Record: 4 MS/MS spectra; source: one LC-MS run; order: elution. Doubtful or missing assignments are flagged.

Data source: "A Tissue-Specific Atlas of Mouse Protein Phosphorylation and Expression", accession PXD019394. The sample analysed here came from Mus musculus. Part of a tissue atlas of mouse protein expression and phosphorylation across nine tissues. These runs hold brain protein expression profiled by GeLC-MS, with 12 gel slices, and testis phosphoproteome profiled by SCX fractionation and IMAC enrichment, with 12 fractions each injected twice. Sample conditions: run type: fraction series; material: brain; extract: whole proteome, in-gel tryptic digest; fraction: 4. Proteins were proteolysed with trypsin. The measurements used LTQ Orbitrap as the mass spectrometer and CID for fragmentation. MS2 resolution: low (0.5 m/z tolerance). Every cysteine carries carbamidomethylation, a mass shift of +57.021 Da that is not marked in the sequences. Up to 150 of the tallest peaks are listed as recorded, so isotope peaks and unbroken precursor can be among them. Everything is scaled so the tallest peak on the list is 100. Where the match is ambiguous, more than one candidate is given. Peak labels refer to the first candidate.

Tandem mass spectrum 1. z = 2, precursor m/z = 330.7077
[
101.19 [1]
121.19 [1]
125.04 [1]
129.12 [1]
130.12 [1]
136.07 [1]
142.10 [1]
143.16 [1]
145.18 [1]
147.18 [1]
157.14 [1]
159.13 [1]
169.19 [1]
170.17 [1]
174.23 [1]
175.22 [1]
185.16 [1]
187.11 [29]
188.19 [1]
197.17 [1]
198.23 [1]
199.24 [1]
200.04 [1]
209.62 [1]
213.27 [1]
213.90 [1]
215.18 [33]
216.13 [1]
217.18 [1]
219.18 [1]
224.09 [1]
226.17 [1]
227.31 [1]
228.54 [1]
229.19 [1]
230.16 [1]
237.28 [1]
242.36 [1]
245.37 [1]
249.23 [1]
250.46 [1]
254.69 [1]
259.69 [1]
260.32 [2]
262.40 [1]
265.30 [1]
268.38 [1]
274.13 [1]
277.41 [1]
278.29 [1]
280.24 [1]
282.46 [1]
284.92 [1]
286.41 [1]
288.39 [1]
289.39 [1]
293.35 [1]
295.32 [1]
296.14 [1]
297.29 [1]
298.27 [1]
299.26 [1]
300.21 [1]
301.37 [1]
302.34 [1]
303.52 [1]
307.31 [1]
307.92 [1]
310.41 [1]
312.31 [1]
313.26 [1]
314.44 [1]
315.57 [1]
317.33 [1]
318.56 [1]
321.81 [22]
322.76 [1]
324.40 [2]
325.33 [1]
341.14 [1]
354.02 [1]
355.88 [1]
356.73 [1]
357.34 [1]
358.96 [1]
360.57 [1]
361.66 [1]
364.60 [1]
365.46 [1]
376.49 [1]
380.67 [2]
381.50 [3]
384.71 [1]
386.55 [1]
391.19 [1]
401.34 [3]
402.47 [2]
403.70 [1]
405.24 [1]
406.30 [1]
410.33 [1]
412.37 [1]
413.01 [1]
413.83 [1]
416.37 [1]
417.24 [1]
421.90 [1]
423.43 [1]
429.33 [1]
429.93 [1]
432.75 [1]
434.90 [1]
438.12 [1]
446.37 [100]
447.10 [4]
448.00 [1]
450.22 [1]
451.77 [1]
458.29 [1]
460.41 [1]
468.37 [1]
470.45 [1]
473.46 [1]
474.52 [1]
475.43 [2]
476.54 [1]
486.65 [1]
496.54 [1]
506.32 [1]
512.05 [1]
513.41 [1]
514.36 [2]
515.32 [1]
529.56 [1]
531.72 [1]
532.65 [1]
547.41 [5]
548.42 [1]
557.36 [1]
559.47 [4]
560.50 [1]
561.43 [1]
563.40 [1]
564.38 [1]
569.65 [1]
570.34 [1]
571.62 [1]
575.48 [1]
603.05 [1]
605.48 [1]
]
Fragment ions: no ion series assigned
Suggested sequence: unassigned

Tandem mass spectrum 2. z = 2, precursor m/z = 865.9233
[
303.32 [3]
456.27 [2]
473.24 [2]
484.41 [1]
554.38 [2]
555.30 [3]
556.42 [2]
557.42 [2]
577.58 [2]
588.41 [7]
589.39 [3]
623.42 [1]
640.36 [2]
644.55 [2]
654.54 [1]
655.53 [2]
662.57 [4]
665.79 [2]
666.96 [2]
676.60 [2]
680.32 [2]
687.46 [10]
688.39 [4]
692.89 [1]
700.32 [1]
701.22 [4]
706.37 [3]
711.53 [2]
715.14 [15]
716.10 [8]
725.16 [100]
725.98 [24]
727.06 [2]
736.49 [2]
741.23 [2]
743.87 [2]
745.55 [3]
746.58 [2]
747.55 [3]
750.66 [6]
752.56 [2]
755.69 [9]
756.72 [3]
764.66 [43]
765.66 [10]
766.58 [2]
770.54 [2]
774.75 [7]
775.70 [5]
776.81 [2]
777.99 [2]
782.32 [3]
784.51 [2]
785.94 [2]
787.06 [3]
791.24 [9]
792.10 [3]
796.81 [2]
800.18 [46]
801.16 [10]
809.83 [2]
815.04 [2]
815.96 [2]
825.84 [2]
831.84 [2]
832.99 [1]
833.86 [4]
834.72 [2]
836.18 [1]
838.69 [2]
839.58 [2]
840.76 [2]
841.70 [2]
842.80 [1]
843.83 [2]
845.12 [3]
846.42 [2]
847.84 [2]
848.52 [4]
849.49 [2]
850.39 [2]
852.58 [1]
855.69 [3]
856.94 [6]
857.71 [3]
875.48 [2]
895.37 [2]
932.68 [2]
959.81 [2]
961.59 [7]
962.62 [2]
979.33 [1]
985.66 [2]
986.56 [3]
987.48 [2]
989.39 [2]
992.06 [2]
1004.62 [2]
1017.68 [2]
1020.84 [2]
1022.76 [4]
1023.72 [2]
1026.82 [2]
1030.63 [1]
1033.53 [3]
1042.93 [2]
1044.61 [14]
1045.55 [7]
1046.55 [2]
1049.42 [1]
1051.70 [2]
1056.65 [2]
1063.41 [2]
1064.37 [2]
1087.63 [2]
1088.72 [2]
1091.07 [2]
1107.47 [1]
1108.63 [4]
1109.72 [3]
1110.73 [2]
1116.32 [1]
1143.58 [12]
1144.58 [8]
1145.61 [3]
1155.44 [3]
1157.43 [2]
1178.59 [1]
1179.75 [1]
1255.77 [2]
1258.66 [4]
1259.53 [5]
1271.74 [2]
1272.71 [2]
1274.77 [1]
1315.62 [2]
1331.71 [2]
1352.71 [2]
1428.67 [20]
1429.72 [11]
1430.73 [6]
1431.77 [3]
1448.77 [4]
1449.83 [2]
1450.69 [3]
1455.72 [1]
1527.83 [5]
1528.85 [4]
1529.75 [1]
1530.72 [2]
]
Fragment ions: no ion series assigned
Suggested sequence: no peptide assigned

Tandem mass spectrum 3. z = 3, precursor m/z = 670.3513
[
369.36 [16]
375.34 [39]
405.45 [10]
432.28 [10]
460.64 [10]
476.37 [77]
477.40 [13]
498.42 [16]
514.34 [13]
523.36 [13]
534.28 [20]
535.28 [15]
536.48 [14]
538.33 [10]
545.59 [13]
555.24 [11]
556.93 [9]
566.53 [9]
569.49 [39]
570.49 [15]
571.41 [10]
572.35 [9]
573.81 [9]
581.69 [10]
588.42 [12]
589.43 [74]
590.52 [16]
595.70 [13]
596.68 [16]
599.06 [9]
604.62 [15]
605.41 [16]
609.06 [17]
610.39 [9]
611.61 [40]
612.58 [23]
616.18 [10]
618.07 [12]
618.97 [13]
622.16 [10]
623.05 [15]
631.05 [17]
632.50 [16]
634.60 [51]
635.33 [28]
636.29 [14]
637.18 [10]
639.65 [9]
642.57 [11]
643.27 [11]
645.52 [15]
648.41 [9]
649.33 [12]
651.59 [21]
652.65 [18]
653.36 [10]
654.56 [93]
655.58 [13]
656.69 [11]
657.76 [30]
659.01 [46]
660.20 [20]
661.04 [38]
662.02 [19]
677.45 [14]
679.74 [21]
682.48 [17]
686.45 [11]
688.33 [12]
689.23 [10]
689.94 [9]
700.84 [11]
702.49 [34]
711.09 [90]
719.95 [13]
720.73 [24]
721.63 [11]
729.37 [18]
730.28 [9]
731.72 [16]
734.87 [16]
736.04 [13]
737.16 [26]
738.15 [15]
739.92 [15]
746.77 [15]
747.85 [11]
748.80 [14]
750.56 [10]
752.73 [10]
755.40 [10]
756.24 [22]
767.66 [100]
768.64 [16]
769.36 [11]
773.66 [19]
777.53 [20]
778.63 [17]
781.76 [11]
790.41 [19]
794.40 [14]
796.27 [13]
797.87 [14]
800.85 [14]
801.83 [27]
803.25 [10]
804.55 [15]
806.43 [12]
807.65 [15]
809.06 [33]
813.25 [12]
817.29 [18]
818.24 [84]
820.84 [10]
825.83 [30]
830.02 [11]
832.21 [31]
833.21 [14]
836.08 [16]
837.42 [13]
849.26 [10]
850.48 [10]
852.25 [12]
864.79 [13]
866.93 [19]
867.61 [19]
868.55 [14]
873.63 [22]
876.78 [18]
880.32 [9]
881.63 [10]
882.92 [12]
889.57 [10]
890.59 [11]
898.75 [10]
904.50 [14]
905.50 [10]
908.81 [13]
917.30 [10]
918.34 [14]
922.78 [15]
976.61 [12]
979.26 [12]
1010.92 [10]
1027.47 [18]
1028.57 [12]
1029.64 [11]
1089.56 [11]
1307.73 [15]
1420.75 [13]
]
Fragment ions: 375.34 y3 | 476.37 y4 | 589.43 y5 | 702.49 y6 | 773.66 y7 | 876.78 y16^2 | 514.34 b6 | 677.45 b7 | 1089.56 b11 | 545.59 b11^2 | 1307.73 b13 | 654.56 b13^2 | 1420.75 b14 | 711.09 b14^2 | 767.66 b15^2 | 818.24 b16^2 | 918.34 b18^2 | 809.06 b16-H2O^2 | 477.40 y4+i | 590.52 y5+i
Suggested sequence: SGLAGQYPLSDFALLTEAR
Reliability: 0.99
Alternative assignments: none close

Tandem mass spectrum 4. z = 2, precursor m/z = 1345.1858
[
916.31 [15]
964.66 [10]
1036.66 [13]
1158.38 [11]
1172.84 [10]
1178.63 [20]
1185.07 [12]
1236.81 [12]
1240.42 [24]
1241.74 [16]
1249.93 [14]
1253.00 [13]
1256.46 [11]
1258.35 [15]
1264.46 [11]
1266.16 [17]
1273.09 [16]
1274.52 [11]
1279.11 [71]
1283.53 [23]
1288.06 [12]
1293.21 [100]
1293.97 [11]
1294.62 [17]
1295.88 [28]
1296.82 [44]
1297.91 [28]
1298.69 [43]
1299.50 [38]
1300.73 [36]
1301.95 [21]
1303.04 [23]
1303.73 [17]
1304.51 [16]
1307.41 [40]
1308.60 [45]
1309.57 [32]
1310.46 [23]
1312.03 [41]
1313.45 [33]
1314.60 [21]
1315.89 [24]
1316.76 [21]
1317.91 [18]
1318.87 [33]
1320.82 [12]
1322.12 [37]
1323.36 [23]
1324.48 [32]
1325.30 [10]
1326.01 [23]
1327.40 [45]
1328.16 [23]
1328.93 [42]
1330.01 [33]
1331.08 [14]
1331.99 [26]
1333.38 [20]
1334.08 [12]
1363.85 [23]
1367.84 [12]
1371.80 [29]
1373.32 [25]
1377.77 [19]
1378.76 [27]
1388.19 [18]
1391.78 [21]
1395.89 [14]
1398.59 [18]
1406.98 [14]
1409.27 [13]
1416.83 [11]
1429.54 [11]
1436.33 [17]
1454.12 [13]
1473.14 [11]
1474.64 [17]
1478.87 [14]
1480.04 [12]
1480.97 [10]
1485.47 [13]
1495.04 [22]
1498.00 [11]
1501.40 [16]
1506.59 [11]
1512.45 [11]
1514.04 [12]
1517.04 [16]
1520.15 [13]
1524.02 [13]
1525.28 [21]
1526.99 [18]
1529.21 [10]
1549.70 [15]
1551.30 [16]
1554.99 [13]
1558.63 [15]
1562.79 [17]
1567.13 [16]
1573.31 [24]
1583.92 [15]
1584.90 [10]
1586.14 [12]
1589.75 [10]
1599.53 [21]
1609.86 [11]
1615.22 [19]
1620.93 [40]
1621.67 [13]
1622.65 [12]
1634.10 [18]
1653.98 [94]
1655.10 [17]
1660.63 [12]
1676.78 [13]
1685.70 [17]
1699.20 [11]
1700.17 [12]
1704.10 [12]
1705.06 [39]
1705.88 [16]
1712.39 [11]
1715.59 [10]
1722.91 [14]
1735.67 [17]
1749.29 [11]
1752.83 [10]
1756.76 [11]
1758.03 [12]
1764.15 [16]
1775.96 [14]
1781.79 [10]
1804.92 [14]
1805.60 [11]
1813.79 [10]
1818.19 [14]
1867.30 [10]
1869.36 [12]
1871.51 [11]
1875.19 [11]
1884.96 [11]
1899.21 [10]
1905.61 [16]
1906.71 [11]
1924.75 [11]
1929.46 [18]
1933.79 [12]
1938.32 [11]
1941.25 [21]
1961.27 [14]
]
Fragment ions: no ion series assigned
Suggested sequence: unidentified